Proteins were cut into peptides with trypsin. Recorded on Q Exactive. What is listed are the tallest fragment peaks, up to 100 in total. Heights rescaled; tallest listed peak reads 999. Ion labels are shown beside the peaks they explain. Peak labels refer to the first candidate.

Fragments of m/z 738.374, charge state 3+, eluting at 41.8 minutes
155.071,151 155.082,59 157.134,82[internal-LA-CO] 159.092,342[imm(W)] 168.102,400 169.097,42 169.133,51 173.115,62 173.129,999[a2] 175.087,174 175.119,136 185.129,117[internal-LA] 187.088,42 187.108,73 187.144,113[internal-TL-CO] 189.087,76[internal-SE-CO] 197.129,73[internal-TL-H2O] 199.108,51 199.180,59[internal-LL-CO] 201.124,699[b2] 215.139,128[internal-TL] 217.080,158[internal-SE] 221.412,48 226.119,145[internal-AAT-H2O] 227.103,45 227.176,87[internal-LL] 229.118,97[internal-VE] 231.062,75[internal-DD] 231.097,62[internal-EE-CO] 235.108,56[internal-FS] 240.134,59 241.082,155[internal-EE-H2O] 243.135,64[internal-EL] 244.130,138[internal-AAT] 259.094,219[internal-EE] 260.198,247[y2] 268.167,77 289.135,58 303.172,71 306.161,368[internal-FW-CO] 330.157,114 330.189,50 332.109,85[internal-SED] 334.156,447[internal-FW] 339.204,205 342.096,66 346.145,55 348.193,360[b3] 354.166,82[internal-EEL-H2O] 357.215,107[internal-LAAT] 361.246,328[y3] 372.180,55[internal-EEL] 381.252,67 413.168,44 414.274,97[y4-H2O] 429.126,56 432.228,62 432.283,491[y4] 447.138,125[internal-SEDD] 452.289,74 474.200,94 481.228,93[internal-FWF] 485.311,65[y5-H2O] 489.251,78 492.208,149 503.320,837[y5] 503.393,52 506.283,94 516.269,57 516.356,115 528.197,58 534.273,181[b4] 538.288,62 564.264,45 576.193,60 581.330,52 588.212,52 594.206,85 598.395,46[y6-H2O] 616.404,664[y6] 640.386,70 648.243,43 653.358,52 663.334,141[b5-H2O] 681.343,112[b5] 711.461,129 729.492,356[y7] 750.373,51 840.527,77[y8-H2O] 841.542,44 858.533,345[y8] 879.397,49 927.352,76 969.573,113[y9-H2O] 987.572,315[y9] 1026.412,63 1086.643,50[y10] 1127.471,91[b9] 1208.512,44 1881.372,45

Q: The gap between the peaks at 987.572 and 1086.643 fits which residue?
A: It works out to 99.071, which fits valine (V) (residue mass 99.068).

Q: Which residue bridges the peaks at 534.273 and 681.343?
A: The gap comes to 147.070. The residue that fits is phenylalanine (F), residue mass 147.068.

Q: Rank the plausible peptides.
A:
1. TVFWFSEDDVEELLAATLK (prob. 0.99)

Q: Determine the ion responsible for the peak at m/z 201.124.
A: Peak at m/z 201.124, assigned b2: the first 2 residues (TV), charge 1+.